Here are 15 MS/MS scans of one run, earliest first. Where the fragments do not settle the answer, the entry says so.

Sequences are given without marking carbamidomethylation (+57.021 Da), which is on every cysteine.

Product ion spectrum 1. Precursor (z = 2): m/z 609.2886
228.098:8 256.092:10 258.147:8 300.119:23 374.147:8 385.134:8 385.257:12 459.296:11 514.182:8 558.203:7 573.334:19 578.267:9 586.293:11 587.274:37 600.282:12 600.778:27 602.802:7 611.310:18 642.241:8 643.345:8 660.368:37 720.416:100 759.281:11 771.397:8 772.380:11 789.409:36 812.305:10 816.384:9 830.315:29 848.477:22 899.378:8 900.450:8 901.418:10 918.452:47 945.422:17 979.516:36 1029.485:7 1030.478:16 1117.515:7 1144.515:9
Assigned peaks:
| m/z | ion |
|---|---|
| 459.30 | y4 |
| 573.33 | y5 |
| 660.37 | y6 |
| 789.41 | y7 |
| 918.45 | y8 |
| 300.12 | b3 |
| 558.20 | b5 |
| 759.28 | b7 |
| 830.32 | b8 |
| 258.15 | y2-NH3 |
| 643.35 | y6-NH3 |
| 771.40 | y7-H2O |
| 772.38 | y7-NH3 |
| 900.45 | y8-H2O |
| 901.42 | y8-NH3 |
| 1029.49 | y9-H2O |
| 1030.48 | y9-NH3 |
| 812.31 | b8-H2O |
| 600.28 | precursor-H2O^2 |
| 600.78 | precursor-NH3^2 |
Ranking:
1. T(-h2o)SEEESNALQK	0.40
2. TS(-h2o)EEESNALQK	0.25
3. TSE(-h2o)EESNALQK	0.25
The site of the modification is ambiguous.

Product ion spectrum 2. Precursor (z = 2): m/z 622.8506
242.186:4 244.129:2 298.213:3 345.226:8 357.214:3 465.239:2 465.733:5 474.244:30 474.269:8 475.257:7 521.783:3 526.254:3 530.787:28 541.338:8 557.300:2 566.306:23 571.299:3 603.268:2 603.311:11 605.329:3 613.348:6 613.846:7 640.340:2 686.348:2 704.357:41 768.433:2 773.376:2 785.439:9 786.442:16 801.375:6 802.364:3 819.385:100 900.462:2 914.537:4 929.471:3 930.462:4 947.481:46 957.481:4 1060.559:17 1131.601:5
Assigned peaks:
| m/z | ion |
|---|---|
| 345.23 | y3 |
| 474.27 | y4 |
| 704.36 | y6 |
| 819.39 | y7 |
| 947.48 | y8 |
| 474.24 | y8^2 |
| 1060.56 | y9 |
| 530.79 | y9^2 |
| 1131.60 | y10 |
| 566.31 | y10^2 |
| 298.21 | b3 |
| 541.34 | b5 |
| 900.46 | b8 |
| 957.48 | b9 |
| 686.35 | y6-H2O |
| 801.38 | y7-H2O |
| 802.36 | y7-NH3 |
| 929.47 | y8-H2O |
| 930.46 | y8-NH3 |
| 465.24 | y8-H2O^2 |
| 465.73 | y8-NH3^2 |
| 521.78 | y9-H2O^2 |
| 557.30 | y10-H2O^2 |
| 613.85 | precursor-H2O^2 |
| 242.19 | internal LK |
| 244.13 | internal KD |
| 357.21 | internal LKD |
Ranking:
1. LALKDSE(me)EGIR	0.55

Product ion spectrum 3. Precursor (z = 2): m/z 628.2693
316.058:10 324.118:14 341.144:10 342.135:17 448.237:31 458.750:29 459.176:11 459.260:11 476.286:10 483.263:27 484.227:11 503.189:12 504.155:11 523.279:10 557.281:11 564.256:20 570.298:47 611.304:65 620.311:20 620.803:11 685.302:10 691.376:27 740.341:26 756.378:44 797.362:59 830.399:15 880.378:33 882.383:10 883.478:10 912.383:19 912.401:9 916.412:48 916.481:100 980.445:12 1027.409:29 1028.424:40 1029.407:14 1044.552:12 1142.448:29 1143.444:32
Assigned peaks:
| m/z | ion |
|---|---|
| 448.24 | y3 |
| 611.30 | y4 |
| 740.34 | y5 |
| 797.36 | y6 |
| 912.38 | y7 |
| 1027.41 | y8 |
| 1142.45 | y9 |
| 459.18 | b4 |
| 1143.44 | y9 M+1 |
Ranking:
1. IDDN(deam)GEYICR	0.50
2. LDDN(deam)GEYICR	0.50
The I/L forms fit the peaks equally well.

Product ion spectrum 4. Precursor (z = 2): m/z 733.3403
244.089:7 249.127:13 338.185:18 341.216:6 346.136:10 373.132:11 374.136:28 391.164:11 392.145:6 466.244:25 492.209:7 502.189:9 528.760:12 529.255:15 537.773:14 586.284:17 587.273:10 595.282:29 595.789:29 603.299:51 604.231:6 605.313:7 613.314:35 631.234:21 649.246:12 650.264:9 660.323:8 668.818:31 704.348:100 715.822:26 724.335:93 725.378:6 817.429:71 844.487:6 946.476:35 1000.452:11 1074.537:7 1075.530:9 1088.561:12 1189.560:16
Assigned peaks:
| m/z | ion |
|---|---|
| 338.19 | y2 |
| 466.24 | y3 |
| 603.30 | y4 |
| 704.35 | y5 |
| 817.43 | y6 |
| 946.48 | y7 |
| 1074.54 | y8 |
| 537.77 | y8^2 |
| 1189.56 | y9 |
| 595.28 | y9^2 |
| 668.82 | y10^2 |
| 392.15 | b3 |
| 649.25 | b5 |
| 528.76 | y8-H2O^2 |
| 529.26 | y8-NH3^2 |
| 374.14 | b3-H2O |
| 502.19 | b4-H2O |
| 631.23 | b5-H2O |
| 492.21 | b8-NH3^2 |
| 249.13 | a2 |
| 724.34 | precursor-H2O^2 |
| 391.16 | internal FDQ |
| 595.79 | y9^2 M+1 |
Ranking:
1. EFDQELTHQYR	0.75

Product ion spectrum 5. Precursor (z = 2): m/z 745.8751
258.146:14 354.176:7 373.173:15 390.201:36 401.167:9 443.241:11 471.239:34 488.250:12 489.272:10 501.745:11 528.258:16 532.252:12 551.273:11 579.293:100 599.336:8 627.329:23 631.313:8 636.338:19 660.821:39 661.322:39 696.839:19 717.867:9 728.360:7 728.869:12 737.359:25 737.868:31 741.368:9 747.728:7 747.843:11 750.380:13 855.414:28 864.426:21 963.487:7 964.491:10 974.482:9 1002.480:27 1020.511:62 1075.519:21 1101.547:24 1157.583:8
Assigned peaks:
| m/z | ion |
|---|---|
| 390.20 | y3 |
| 489.27 | y4 |
| 636.34 | y5 |
| 750.38 | y6 |
| 864.43 | y7 |
| 963.49 | y8 |
| 1020.51 | y9 |
| 1157.58 | y10 |
| 579.29 | y10^2 |
| 660.82 | y11^2 |
| 471.24 | b4 |
| 528.26 | b5 |
| 627.33 | b6 |
| 741.37 | b7 |
| 855.41 | b8 |
| 1002.48 | b9 |
| 501.75 | b9^2 |
| 1101.55 | b10 |
| 551.27 | b10^2 |
| 258.15 | y2-H2O |
| 373.17 | y3-NH3 |
| 443.24 | a4 |
| 599.34 | a6 |
| 974.48 | a9 |
| 737.36 | precursor-NH3^2 |
| 661.32 | y11^2 M+1 |
Ranking:
1. GLYHGVNNFVNEK	0.75

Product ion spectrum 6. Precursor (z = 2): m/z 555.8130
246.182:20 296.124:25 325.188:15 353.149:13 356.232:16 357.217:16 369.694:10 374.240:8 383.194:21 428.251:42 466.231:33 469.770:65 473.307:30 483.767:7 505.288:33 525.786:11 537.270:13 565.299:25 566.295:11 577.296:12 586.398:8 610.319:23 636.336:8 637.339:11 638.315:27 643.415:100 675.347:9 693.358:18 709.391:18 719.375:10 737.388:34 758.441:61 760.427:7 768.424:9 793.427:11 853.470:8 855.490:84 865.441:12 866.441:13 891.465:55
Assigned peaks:
| m/z | ion |
|---|---|
| 246.18 | y2 |
| 374.24 | y3 |
| 473.31 | y4 |
| 586.40 | y5 |
| 643.42 | y6 |
| 758.44 | y7 |
| 855.49 | y8 |
| 428.25 | y8^2 |
| 469.77 | y9^2 |
| 505.29 | y10^2 |
| 638.32 | b7 |
| 737.39 | b8 |
| 865.44 | b9 |
| 356.23 | y3-H2O |
| 357.22 | y3-NH3 |
| 719.38 | b8-H2O |
| 610.32 | a7 |
| 709.39 | a8 |
| 296.12 | internal T(-h2o)PD |
| 353.15 | internal T(-h2o)PDG |
| 383.19 | internal PDGL |
| 866.44 | b9 M+1 |
Ranking:
1. TAT(-h2o)PDGLVQVK	0.85
Chemical formula: C49H83N13O16; Mass error: +3.0 ppm

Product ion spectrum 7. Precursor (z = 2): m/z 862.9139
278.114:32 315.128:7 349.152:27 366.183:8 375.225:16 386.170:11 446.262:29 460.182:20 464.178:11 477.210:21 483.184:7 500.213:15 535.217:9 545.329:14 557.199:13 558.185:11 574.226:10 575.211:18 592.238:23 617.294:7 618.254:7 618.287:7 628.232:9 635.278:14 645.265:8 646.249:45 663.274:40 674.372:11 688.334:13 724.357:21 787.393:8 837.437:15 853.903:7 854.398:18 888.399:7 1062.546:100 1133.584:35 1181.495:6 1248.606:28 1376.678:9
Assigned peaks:
| m/z | ion |
|---|---|
| 446.26 | y4 |
| 545.33 | y5 |
| 674.37 | y6 |
| 837.44 | y7 |
| 1062.55 | y9 |
| 1133.58 | y10 |
| 1248.61 | y11 |
| 1376.68 | y12 |
| 724.36 | y13^2 |
| 278.11 | b2 |
| 349.15 | b3 |
| 477.21 | b4 |
| 592.24 | b5 |
| 663.27 | b6 |
| 460.18 | b4-NH3 |
| 574.23 | b5-H2O |
| 575.21 | b5-NH3 |
| 645.27 | b6-H2O |
| 646.25 | b6-NH3 |
| 635.28 | a6 |
| 853.90 | precursor-H2O^2 |
| 854.40 | precursor-NH3^2 |
| 315.13 | internal AQD |
| 386.17 | internal AQDA |
| 617.29 | internal PQYEV |
Ranking:
1. YNAQDAPQYEVGVE(me)K	0.80

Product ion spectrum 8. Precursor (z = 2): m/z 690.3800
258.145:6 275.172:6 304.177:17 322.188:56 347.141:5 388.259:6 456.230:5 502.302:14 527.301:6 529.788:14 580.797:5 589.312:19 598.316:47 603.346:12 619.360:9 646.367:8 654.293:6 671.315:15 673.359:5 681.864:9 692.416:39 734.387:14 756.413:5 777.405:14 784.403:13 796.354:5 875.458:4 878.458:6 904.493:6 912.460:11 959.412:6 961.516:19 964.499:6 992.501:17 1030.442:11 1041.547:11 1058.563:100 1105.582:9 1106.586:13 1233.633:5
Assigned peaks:
| m/z | ion |
|---|---|
| 275.17 | y2 |
| 388.26 | y3 |
| 502.30 | y4 |
| 603.35 | y5 |
| 734.39 | y6 |
| 904.49 | y8 |
| 961.52 | y9 |
| 1058.56 | y10 |
| 529.79 | y10^2 |
| 598.32 | y11^2 |
| 322.19 | b3 |
| 646.37 | b7 |
| 777.41 | b8 |
| 878.46 | b9 |
| 992.50 | b10 |
| 1105.58 | b11 |
| 1233.63 | b12 |
| 258.15 | y2-NH3 |
| 1041.55 | y10-NH3 |
| 589.31 | y11-H2O^2 |
| 304.18 | b3-H2O |
| 964.50 | a10 |
| 681.86 | precursor-NH3^2 |
| 347.14 | internal MTN |
| 456.23 | internal PGGIM |
Ranking:
1. ALHPGGIMTNLQK	0.99
Chemical formula: C60H102N18O17S; Mass error: +4.6 ppm; Termini: one end was not made by the enzyme

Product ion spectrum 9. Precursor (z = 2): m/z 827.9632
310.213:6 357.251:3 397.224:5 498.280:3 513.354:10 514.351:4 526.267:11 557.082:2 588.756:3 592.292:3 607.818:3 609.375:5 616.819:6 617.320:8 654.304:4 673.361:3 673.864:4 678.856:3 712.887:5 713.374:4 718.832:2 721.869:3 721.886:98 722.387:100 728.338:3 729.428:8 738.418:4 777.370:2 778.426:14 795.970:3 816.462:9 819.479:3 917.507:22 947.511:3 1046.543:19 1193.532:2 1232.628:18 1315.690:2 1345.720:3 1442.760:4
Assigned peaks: none made
Ranking: not identified

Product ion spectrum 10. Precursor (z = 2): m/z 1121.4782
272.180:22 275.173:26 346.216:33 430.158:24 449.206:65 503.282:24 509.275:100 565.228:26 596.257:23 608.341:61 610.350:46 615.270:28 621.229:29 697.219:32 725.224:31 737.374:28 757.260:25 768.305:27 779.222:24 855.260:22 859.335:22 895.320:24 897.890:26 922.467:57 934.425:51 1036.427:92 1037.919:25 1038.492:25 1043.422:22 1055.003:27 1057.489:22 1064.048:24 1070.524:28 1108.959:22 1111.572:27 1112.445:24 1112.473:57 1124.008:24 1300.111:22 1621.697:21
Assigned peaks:
| m/z | ion |
|---|---|
| 275.17 | y3 |
| 509.28 | y5 |
| 608.34 | y6 |
| 737.37 | y7 |
| 922.47 | y9 |
| 1621.70 | y14 |
| 1036.43 | y18^2 |
| 449.21 | b4 |
| 895.32 | b8 |
| 1112.47 | precursor-H2O^2 |
| 430.16 | internal DNAE |
Ranking:
1. VAYDN(deam)GCNFYDNAEVYAAGK	0.75
2. VAYDNGCN(deam)FYDNAEVYAAGK	0.05
The site of the modification is ambiguous.

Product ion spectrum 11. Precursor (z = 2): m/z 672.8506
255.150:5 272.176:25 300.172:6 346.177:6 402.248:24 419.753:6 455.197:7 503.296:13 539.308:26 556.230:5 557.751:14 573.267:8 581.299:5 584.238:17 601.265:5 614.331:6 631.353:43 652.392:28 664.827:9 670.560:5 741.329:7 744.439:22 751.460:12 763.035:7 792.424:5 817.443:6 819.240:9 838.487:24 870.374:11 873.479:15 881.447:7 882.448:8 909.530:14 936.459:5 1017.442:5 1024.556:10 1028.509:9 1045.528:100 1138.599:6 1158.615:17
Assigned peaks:
| m/z | ion |
|---|---|
| 402.25 | y4 |
| 503.30 | y5 |
| 631.35 | y6 |
| 744.44 | y7 |
| 873.48 | y8 |
| 1045.53 | y10 |
| 1158.62 | y11 |
| 300.17 | b2 |
| 601.27 | b5 |
| 614.33 | y6-NH3 |
| 1028.51 | y10-NH3 |
| 272.18 | a2 |
| 573.27 | a5 |
Ranking:
1. WIGDEIQTGLGR	0.99
Chemical formula: C59H93N17O19; Mass error: +2.4 ppm; Termini: one end was not made by the enzyme

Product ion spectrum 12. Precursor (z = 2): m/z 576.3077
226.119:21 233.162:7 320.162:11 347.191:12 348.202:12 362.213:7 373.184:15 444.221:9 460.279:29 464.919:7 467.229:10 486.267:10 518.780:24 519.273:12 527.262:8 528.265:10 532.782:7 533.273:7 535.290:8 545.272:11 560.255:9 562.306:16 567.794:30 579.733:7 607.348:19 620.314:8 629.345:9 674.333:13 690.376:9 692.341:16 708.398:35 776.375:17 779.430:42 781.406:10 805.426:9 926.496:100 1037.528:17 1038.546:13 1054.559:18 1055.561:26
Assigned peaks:
| m/z | ion |
|---|---|
| 347.19 | y3 |
| 460.28 | y4 |
| 607.35 | y5 |
| 708.40 | y6 |
| 779.43 | y7 |
| 926.50 | y8 |
| 1054.56 | y9 |
| 226.12 | b2 |
| 373.18 | b3 |
| 444.22 | b4 |
| 545.27 | b5 |
| 692.34 | b6 |
| 805.43 | b7 |
| 690.38 | y6-H2O |
| 1037.53 | y9-NH3 |
| 518.78 | y9-H2O^2 |
| 519.27 | y9-NH3^2 |
| 527.26 | b5-H2O |
| 674.33 | b6-H2O |
| 567.79 | precursor-NH3^2 |
| 320.16 | internal FAT |
| 467.23 | internal FATF |
Ranking:
1. PQFATFLAEK	0.99
Chemical formula: C55H82N12O15; Mass error: -1.2 ppm; Termini: one end was not made by the enzyme

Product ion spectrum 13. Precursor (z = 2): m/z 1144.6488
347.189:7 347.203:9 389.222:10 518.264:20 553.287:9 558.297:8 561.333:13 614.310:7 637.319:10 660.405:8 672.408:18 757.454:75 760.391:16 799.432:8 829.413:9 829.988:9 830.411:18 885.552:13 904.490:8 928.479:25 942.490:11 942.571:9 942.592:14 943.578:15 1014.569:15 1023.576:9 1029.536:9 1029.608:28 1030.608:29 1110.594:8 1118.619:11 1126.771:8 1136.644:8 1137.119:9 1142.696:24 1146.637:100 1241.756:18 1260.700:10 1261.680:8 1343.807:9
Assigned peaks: none made
Ranking: no reliable match

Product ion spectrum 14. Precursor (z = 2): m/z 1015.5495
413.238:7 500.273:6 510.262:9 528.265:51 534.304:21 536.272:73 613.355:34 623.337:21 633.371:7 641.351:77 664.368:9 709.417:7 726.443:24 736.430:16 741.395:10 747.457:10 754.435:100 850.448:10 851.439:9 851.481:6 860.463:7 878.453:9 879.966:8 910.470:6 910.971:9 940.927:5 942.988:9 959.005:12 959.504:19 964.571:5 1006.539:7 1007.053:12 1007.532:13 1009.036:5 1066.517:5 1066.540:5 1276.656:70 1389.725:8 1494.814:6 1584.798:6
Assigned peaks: none made
Ranking: not identified

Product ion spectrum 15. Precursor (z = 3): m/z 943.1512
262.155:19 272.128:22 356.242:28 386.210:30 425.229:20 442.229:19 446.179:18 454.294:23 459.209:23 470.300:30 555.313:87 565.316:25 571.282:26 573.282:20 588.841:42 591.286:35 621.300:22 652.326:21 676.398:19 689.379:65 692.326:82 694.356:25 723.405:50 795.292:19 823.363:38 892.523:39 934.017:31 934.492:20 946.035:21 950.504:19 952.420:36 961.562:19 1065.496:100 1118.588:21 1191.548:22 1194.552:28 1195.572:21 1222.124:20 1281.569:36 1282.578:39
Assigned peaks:
| m/z | ion |
|---|---|
| 262.16 | y2 |
| 591.29 | y5 |
| 692.33 | y6 |
| 823.36 | y7 |
| 952.42 | y8 |
| 1065.50 | y9 |
| 1194.55 | y10 |
| 1281.57 | y11 |
| 1222.12 | y25^2 |
| 272.13 | b3 |
| 555.31 | b6 |
| 723.41 | b8 |
| 573.28 | y5-H2O |
| 459.21 | internal SELE |
| 1282.58 | y11 M+1 |
Ranking:
1. N(deam)GVILGPAIAANAGGVAVSELEMTQNSSR	0.85
Chemical formula: C118H199N35O43S; Mass error: +4.8 ppm

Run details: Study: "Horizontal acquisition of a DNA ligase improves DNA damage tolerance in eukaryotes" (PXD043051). Sample source (organism): Adineta vaga. Experimental condition: material: whole animal soluble protein extract. Protease used: trypsin. Data acquired on timsTOF Pro.